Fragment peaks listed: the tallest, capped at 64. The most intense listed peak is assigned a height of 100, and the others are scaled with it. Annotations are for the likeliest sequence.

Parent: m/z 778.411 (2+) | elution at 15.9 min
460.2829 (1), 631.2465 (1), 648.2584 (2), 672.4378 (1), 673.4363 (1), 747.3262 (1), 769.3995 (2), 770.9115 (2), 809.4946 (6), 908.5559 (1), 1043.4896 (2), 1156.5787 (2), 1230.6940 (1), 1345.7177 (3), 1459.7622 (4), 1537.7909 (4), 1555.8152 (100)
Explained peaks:
460.2829: y4
648.2584: b6
672.4378: y6
747.3262: b7
769.3995: p-18^2
809.4946: y7
908.5559: y8
1555.8152: p
Top candidate: PNDSSFVHLVTALR
How sure: 0.90
Modifications: none
Molecular formula: C69H110N20O21
Monoisotopic mass: 1554.8154 Da
Intensity explained: 86%
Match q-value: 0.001
Neutral mass: 1554.807 Da
Termini: one end was not made by the enzyme
Order taken from the database: P1-F6, L9-V10, T11-R14

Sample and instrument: Proteins were digested with trypsin. Run on timsTOF Pro, fragmented with CID.